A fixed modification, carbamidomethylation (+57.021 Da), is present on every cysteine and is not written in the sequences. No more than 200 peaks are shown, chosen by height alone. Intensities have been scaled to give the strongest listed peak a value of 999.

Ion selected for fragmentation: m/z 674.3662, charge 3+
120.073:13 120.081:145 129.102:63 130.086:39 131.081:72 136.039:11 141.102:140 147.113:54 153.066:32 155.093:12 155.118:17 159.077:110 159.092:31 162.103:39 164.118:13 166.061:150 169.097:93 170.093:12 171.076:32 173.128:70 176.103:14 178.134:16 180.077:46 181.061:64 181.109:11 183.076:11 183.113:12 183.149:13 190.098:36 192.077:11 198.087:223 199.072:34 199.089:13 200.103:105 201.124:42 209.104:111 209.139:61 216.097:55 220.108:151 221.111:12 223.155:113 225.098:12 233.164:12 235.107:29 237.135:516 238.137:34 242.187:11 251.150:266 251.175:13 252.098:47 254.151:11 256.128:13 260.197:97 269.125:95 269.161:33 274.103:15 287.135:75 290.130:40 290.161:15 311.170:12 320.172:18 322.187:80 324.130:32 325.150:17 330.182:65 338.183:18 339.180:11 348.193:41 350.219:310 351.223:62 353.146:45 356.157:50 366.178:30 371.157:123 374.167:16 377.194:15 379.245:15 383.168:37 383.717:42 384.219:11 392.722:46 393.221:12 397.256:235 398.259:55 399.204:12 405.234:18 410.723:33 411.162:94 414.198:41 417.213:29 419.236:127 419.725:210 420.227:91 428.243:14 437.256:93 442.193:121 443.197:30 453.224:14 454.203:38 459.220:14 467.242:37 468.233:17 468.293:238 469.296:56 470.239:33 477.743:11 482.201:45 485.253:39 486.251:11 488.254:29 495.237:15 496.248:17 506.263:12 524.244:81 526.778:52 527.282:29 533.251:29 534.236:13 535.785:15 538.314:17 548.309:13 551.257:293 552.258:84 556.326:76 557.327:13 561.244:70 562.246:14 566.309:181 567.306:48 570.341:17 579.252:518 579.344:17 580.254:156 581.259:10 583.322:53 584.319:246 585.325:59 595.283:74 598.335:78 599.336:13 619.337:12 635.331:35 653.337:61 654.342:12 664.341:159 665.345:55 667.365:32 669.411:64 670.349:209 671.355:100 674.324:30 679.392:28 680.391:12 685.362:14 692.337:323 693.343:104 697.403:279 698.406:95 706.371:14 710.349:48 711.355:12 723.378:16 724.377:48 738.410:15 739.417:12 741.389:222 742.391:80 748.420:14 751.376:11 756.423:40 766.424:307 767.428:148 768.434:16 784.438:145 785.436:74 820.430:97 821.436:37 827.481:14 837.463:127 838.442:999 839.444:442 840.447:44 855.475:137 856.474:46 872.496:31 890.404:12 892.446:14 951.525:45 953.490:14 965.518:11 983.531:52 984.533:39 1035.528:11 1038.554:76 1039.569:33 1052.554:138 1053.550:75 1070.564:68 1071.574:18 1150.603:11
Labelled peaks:
  147.11 y1+
  260.20 y2+
  397.26 y3+
  468.29 y4+
  583.32 y5+
  670.35 y6+
  741.39 y7+
  838.44 y8+
  419.73 y8++
  951.53 y9+
  1038.55 y10+
  619.34 y12++
  237.14 b2+
  350.22 b3+
  437.26 b4+
  584.32 b5+
  697.40 b6+
  784.44 b7+
  392.72 b7++
  855.48 b8+
  428.24 b8++
  983.53 b9+
  1070.56 b10+
  535.79 b10++
  129.10 y1-H2O+
  130.09 y1-NH3+
  242.19 y2-H2O+
  379.25 y3-H2O+
  723.38 y7-H2O+
  820.43 y8-H2O+
  410.72 y8-H2O++
  419.24 b4-H2O+
  566.31 b5-H2O+
  679.39 b6-H2O+
  766.42 b7-H2O+
  383.72 b7-H2O++
  837.46 b8-H2O+
  965.52 b9-H2O+
  1052.55 b10-H2O+
  526.78 b10-H2O++
  667.37 b13-H2O++
  209.14 a2+
  556.33 a5+
  669.41 a6+
  827.48 a8+
  131.08 int. SA-CO
  141.10 int. PA-CO
  159.08 int. SA
  169.10 int. PA
  173.13 int. LS-CO
  181.11 int. AH-CO
  183.11 int. LS-H2O
  198.09 int. QS-H2O
  200.10 int. AQ
  201.12 int. LS
  209.10 int. AH
  216.10 int. QS
  223.16 int. HL-CO
  235.11 int. SF
  251.15 int. HL
  256.13 int. PAS
  269.13 int. SAQ-H2O
  274.10 int. ASD
  287.14 int. SAQ
  320.17 int. HLS-H2O
  322.19 int. AHL
  324.13 int. DAH
  330.18 int. LSF-H2O
  338.18 int. HLS
  348.19 int. LSF
  371.16 int. PASD
  374.17 int. SAQS
  411.16 int. SDAH
  442.19 int. PASDA
  485.25 int. HLSF
  579.25 int. PASDAH
  120.08 imm(F)
  199.09 int. QS-H2O isotope
  238.14 b2+ isotope
  351.22 b3+ isotope
  384.22 b7-H2O++ isotope
  393.22 b7++ isotope
  398.26 y3+ isotope
  420.23 y8++ isotope
  443.20 int. PASDA isotope
  469.30 y4+ isotope
  486.25 int. HLSF isotope
  527.28 b10-H2O++ isotope
  557.33 a5+ isotope
  580.25 int. PASDAH isotope
  581.26 int. PASDAH 2nd isotope
  585.33 b5+ isotope
  671.36 y6+ isotope
  680.39 b6-H2O+ isotope
  698.41 b6+ isotope
  742.39 y7+ isotope
  767.43 b7-H2O+ isotope
  768.43 b7-H2O+ 2nd isotope
  785.44 b7+ isotope
  821.44 y8-H2O+ isotope
  839.44 y8+ isotope
  840.45 y8+ 2nd isotope
  856.47 b8+ isotope
  984.53 b9+ isotope
  1053.55 b10-H2O+ isotope
  1071.57 b10+ isotope
Likeliest peptide: VHLSFLSAQSLPASDAHLK
Posterior probability: 0.99
Matched intensity: 75%
Backbone bonds with an ion: 17 of 18
Observed mass: 2020.077 Da
Order taken from the database: V1-H2

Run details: The peptides come from proteins digested with trypsin. The instrument in this experiment was Q Exactive.